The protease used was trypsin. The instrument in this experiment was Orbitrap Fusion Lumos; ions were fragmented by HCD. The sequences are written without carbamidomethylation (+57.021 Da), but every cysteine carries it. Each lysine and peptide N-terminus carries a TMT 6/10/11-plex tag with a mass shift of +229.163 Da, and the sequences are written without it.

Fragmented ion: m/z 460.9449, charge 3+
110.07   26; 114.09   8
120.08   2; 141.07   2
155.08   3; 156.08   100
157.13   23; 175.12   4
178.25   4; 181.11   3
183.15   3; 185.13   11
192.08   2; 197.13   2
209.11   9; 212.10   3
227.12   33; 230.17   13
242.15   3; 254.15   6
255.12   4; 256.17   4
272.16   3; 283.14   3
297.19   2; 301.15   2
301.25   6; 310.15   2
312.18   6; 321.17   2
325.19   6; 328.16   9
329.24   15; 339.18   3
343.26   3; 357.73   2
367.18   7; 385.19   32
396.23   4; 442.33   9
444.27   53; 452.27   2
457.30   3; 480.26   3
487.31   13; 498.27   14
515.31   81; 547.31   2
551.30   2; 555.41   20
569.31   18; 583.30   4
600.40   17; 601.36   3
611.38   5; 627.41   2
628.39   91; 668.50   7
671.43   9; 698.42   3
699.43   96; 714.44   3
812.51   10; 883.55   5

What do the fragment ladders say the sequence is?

The precursor at m/z 460.9449 with charge 3+ has a neutral mass of 1379.813 Da.

The y ladder begins at 19.018 (water plus a proton) and is read from the C-terminus:
y1 156.08: +137.06 = H
y2 227.12: +71.04 = A
y3 328.16: +101.04 = T
y4 385.19: +57.03 = G
y5 498.27: +113.08 = L/I
y6 569.31: +71.04 = A
The last y ion falls 811.51 short of MH+, which corresponds to a gap, left open

The b ions, taken from the N-terminus, build up from a proton (1.007):
b1 329.24: +328.23 = V with the terminal +229.16
b2 444.27: +115.03 = D
b3 515.31: +71.04 = A
b4 628.39: +113.08 = L/I
b5 699.43: +71.04 = A
b6 812.51: +113.08 = L/I
b7 883.55: +71.04 = A

The peptide in the match is VDALAIAIGTAH, at 1379.798 Da by calculation. Caveat: nothing in these steps tells L from I.

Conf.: very strong
Fragment assignments:
ion	m/z
y1 +H	156.08
y2 +A	227.12
y3 +T	328.16
y4 +G	385.19
y5 +I	498.27
y6 +A	569.31
b1 +V	329.24
b2 +D	444.27
b3 +A	515.31
b4 +L	628.39
b5 +A	699.43
b6 +I	812.51
b7 +A	883.55
y2-H2O	209.11
y3-H2O	310.15
y4-H2O	367.18
y5-H2O	480.26
y6-H2O	551.30
a1	301.25
a3	487.31
a4	600.40
a5	671.43
int(AL-CO)	157.13
int(AL)	185.13
int(AIG)	242.15
int(IGT-H2O)	254.15
int(ALA)	256.17
int(IGT)	272.16
imm H	110.07
cleaved tag	230.17